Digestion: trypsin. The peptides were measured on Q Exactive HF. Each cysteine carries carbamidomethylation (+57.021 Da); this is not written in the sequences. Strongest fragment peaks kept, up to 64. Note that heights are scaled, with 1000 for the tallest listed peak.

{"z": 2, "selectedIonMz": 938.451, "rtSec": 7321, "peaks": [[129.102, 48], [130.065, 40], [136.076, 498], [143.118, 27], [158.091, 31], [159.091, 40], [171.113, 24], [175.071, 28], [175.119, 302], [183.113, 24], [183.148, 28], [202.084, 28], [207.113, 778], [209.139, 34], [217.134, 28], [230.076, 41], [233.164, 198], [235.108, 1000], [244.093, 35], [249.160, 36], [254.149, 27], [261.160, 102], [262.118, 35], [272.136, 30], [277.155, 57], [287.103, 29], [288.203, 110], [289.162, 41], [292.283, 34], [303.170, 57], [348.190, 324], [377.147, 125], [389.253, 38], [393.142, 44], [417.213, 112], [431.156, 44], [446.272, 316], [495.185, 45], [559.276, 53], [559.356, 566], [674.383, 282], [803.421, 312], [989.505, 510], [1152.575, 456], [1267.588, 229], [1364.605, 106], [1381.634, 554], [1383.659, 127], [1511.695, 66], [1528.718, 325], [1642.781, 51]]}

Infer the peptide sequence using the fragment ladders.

The precursor at m/z 938.451 with charge 2+ has a neutral mass of 1874.887 Da.

y series, C-terminal end first, starting from the mass of water plus a proton (19.018):
y1 175.119: +156.101 = R
y2 288.203: +113.084 = L/I
y3 389.253: +101.050 = T
y4 446.272: +57.019 = G
y5 559.356: +113.084 = L/I
y6 674.383: +115.027 = D
y7 803.421: +129.038 = E
y8 989.505: +186.084 = W
y9 1152.575: +163.070 = Y
y10 1267.588: +115.013 = D
y11 1381.634: +114.046 = N
y12 1528.718: +147.084 = F
From the last y ion to the whole peptide (MH+): 347.18 = a gap that this step does not resolve

b series, N-terminal residue first, counted from a proton (1.007):
b2 235.108: +234.101 = tentatively A + Y, or F + S, or H + P, order unknown
b3 348.190: +113.082 = L/I

Reading, N- to C-terminus: [gap 234.101]LFNDYWEDLGTLR (unresolved stretches are given as masses). L stands for leucine or isoleucine, which have the same mass.

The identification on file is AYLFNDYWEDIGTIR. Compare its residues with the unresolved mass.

The gap of 234.101 is AY, calculated 234.100.
The whole peptide comes to 1874.884 Da, against 1874.887 measured.

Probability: 99%
Annotation:
ion	m/z
imm Y	136.08
internal IG-28	143.12
y1-17	158.09
imm W	159.09
internal IG	171.11
y1	175.12
internal ND-28	202.08
a2	207.11
internal ND	230.08
internal LF-28	233.16
b2	235.11
internal YL-28	249.16
internal LF	261.16
internal FN	262.12
internal YL	277.16
y2	288.20
b3	348.19
internal FND	377.15
y3	389.25
internal NDY	393.14
internal WED	431.16
y4	446.27
y5	559.36
y6	674.38
y7	803.42
y8	989.51
y9	1152.58
y10	1267.59
y11-17	1364.61
y11	1381.63
y12-17	1511.70
y12	1528.72